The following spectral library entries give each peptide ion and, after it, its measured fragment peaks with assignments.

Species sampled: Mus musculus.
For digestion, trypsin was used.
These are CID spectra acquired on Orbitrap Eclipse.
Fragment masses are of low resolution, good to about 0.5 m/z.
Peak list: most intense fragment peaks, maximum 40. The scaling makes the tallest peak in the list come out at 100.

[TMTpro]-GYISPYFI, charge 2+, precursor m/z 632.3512
279.18 (9%) <y2+>
341.24 (4%)
369.09 (7%)
402.82 (2%)
408.37 (3%)
411.85 (2%)
448.30 (10%)
451.44 (6%)
493.39 (24%)
495.42 (5%)
517.90 (2%)
519.36 (3%)
525.37 (7%) <b2+>
539.40 (28%) <y4+>
542.39 (2%)
552.00 (4%)
552.80 (9%)
565.52 (3%)
566.86 (100%)
567.55 (13%)
568.67 (2%)
573.91 (2%)
601.72 (2%)
604.31 (4%)
608.39 (2%) <y5-H2O+>
610.44 (2%) <a3+>
614.45 (3%)
623.27 (5%)
623.94 (2%)
638.40 (4%) <b3+>
685.44 (3%)
707.50 (2%) <b4-H2O+>
725.05 (3%)
725.55 (32%) <b4+>
726.42 (2%) <b4+ isotope>
869.46 (4%)
895.70 (18%)
985.06 (2%)
985.61 (35%) <b6+>
1132.63 (3%) <b7+>
ID confidence: 99%